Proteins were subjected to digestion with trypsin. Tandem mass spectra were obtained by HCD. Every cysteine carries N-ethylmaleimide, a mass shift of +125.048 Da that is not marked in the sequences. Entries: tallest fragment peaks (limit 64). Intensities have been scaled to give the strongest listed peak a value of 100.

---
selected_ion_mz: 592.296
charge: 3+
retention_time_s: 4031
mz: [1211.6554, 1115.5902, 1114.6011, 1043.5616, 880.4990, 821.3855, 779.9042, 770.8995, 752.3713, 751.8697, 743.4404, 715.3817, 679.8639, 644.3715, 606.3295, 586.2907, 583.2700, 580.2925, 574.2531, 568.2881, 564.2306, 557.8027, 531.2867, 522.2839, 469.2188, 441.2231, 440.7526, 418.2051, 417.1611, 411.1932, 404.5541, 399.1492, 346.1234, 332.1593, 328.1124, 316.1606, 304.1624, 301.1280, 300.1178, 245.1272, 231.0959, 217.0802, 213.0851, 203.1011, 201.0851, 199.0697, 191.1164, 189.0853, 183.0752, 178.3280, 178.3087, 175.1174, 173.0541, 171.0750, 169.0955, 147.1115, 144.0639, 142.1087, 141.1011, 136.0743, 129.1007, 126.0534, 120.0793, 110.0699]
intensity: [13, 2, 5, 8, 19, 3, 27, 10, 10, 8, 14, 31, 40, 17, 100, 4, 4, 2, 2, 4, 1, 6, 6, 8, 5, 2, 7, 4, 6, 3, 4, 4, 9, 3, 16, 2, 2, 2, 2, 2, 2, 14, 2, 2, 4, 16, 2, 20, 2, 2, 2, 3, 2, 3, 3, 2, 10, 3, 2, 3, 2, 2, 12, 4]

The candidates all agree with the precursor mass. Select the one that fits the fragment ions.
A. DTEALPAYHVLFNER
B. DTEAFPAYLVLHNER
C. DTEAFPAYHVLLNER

(C)
Counting the matched b and y ions gives 9 for A, 18 for B and 21 for C.

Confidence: high, 99%
What each peak is: imm H 110.0699, imm F 120.0793, imm Y 136.0743, internal-PA-CO 141.1011, internal-PA 169.0955, y(1) 175.1174, internal-EA-H2O 183.0752, a(2) 189.0853, b(2)-H2O 199.0697, internal-EA 201.0851, internal-TE-CO 203.1011, internal-TE-H2O 213.0851, b(2) 217.0802, internal-TE 231.0959, internal-FP 245.1272, internal-YH 301.1280, y(2) 304.1624, b(3)-H2O 328.1124, internal-PAY 332.1593, b(3) 346.1234, b(4)-H2O 399.1492, b(4) 417.1611, y(3) 418.2051, y(7)(2+) 440.7526, internal-PAYH 469.2188, y(8)(2+) 522.2839, y(4) 531.2867, y(9)(2+) 557.8027, b(5) 564.2306, internal-PAYHV 568.2881, prec-H2O(3+) 586.2907, y(10)(2+) 606.3295, y(5) 644.3715, y(11)(2+) 679.8639, y(12)(2+) 715.3817, y(6) 743.4404, y(13)-H2O(2+) 770.8995, y(13)(2+) 779.9042, y(7) 880.4990, y(8) 1043.5616, y(9) 1114.6011, y(10) 1211.6554